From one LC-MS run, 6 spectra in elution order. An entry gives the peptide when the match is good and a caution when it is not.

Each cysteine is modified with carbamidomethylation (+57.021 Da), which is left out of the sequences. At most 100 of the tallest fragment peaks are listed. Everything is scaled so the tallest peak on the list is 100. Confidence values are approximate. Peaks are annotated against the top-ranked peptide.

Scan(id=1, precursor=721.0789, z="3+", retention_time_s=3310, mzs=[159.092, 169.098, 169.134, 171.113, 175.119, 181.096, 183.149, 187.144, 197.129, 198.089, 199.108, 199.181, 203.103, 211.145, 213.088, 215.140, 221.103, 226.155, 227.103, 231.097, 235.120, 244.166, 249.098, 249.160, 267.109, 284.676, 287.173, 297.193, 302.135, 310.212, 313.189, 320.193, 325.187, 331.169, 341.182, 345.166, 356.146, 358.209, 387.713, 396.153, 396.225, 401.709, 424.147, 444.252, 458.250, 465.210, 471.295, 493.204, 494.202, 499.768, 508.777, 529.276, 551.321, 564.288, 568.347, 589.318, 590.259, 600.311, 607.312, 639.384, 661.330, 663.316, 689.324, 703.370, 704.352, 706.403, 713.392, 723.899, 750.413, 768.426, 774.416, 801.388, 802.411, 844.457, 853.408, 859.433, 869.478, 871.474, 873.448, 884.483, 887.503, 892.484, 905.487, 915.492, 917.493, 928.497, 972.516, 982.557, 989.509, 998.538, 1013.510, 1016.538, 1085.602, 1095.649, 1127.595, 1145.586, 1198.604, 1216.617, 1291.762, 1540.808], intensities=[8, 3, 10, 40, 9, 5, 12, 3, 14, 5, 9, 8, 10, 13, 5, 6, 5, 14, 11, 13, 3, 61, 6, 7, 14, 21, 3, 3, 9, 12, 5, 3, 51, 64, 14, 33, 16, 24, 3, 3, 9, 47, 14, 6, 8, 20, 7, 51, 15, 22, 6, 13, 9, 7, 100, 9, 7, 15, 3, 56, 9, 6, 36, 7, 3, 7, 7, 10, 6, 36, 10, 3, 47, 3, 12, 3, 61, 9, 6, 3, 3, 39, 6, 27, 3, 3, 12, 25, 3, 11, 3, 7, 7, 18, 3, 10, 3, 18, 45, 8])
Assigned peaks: no assignments
Proposed peptides: unidentified

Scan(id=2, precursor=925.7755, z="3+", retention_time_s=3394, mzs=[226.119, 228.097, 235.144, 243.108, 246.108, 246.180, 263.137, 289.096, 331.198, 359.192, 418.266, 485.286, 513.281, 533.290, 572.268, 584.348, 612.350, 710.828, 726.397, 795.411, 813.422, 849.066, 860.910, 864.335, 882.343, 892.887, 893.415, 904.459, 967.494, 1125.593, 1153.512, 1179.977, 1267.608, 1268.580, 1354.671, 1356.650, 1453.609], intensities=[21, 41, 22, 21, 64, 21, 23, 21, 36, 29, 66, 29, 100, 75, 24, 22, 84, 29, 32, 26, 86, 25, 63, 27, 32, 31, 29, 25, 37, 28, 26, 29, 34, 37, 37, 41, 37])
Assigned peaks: 246.180 y2, 418.266 y4, 533.290 y5, 710.828 y12^2, 263.137 b2, 513.281 b4, 612.350 b5, 726.397 b6, 813.422 b7, 967.494 b9, 1267.608 b11, 1356.650 y12-CH4SO, 795.411 b7-H2O, 235.144 a2, 485.286 a4, 289.096 internal-CQ
Proposed peptides:
1. YVIHVNSPGWNSPNCQQM(ox)LDTAVK isolated at M+1 (0.90)
Mods: oxidation on M18 | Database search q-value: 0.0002

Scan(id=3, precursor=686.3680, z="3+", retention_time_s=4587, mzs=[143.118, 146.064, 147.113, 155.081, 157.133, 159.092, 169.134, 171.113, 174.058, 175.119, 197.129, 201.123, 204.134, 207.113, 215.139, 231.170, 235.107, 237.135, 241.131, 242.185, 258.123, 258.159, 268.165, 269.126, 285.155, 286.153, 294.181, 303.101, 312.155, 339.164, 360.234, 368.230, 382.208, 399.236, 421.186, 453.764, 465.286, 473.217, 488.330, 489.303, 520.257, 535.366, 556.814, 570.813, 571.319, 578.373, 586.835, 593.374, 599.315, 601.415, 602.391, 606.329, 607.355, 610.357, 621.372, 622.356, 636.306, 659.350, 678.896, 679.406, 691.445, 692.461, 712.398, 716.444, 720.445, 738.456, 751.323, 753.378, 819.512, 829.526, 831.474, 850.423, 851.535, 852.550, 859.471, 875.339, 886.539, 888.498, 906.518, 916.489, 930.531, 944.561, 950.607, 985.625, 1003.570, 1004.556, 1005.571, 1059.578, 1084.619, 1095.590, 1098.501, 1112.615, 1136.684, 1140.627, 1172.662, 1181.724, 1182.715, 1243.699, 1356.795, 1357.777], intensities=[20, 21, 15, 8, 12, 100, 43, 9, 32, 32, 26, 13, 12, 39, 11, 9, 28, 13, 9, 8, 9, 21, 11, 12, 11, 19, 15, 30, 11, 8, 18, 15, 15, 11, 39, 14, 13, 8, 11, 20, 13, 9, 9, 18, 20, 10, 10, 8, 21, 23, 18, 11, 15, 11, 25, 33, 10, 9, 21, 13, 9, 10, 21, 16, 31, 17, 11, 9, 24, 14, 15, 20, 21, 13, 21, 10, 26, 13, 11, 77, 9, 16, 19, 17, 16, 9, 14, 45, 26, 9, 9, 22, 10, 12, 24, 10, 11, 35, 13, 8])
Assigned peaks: 147.113 y1, 204.134 y2, 489.303 y5, 602.391 y6, 886.539 y9, 1181.724 y12, 171.113 b2, 473.217 b5, 143.118 a2
Proposed peptides:
1. GLCAACNQPVVGQVITALGK isolated at M+1 (0.85)
Mods: only the fixed ones | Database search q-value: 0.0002

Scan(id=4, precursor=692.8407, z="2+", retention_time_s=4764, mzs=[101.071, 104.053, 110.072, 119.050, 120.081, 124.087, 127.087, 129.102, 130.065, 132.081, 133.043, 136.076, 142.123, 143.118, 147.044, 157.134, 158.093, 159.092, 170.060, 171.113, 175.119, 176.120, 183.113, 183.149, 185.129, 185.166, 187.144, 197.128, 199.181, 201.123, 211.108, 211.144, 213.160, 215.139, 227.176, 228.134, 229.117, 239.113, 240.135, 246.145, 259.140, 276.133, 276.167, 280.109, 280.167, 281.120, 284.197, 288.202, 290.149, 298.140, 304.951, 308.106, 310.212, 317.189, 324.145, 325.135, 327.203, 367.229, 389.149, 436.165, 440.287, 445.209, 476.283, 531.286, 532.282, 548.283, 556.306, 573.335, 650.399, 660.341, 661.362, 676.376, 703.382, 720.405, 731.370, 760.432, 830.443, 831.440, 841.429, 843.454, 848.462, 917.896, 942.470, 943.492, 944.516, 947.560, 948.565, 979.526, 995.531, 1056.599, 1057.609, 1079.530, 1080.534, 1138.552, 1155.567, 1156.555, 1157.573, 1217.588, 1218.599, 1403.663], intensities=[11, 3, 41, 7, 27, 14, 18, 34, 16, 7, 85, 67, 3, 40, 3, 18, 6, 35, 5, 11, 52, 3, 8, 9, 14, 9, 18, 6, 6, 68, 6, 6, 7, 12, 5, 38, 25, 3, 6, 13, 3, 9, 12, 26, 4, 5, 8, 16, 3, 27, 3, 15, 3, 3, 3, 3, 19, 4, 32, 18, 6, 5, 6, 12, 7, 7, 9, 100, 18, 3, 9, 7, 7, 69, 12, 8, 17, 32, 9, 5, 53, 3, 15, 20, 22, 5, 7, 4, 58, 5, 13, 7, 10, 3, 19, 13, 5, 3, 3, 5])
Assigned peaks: 175.119 y1, 276.167 y2, 476.283 y4, 573.335 y5, 720.405 y6, 848.462 y7, 995.531 y8, 1155.567 y9, 229.117 b2, 389.149 b3, 158.093 y1-NH3, 259.140 y2-NH3, 556.306 y5-NH3, 703.382 y6-NH3, 831.440 y7-NH3, 211.108 b2-H2O, 201.123 a2, 436.165 internal-CFQ, 101.071 imm(Q), 120.081 imm(F), 133.043 imm(C(cam))
Proposed peptides:
1. DLCFQFPSITR isolated at M+1 (0.99)
Mods: only the fixed ones | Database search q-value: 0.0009

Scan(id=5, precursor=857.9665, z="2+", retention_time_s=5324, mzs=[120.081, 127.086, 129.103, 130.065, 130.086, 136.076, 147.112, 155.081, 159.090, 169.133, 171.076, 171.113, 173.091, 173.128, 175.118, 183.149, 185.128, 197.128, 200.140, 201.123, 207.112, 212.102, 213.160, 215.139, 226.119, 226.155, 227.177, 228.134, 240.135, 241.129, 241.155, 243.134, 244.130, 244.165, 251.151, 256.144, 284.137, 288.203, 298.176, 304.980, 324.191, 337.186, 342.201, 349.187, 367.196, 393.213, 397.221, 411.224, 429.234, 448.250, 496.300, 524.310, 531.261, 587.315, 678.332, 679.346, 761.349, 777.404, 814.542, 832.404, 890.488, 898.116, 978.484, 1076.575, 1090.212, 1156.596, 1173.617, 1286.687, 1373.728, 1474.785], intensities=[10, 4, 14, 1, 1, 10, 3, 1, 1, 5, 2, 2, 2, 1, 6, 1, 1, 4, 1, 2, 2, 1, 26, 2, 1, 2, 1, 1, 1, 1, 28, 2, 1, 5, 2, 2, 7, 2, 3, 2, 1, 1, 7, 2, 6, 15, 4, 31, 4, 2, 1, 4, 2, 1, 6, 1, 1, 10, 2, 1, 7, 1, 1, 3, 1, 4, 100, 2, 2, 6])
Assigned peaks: 175.118 y1, 531.261 y4, 678.332 y5, 777.404 y6, 890.488 y7, 1076.575 y8, 1173.617 y9, 587.315 y9^2, 1286.687 y10, 1373.728 y11, 1474.785 y12, 241.155 b2, 342.201 b3, 429.234 b4, 1156.596 y9-NH3, 324.191 b3-H2O, 411.224 b4-H2O, 524.310 b5-H2O, 213.160 a2, 173.128 internal-SI-CO, 197.128 internal-IT-H2O, 201.123 internal-SI, 215.139 internal-IT, 256.144 internal-PW-CO, 284.137 internal-PW, 298.176 internal-SIP, 397.221 internal-IPW, 120.081 imm(F), 159.090 imm(W)
Proposed peptides:
1. (+26)-TITSIPWIVFNNQR (0.85)
Mods: an acetaldehyde adduct on the N-terminus | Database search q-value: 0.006

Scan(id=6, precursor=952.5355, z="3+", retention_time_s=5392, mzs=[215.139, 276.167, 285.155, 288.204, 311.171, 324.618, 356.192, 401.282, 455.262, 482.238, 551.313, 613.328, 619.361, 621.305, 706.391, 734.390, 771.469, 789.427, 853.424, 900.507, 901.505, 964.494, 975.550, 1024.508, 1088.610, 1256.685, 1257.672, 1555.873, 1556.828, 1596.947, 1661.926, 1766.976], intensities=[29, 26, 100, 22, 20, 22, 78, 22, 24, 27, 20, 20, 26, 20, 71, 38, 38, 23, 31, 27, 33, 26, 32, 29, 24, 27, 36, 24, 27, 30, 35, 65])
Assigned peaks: 288.204 y2, 401.282 y3, 771.469 y7, 900.507 y8, 1256.685 y11, 621.305 b6, 734.390 b7, 975.550 b9, 1088.610 b10, 706.391 a7, 901.505 y8+i
Proposed peptides:
1. LNHNAALLQLPIGLEENLEGVVDLIR isolated at M+2 (0.85)
2. LNHNAALLQLPIGLEEN(deam)LEGVVDLIR isolated at M+1 (0.05)
The extra dalton could be deamidation or an isotope peak.
Mods: none | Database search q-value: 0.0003

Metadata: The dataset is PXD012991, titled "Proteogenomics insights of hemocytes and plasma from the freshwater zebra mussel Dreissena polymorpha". Taxonomy: Dreissena polymorpha. The proteins underwent trypsin digestion. Run on Q Exactive.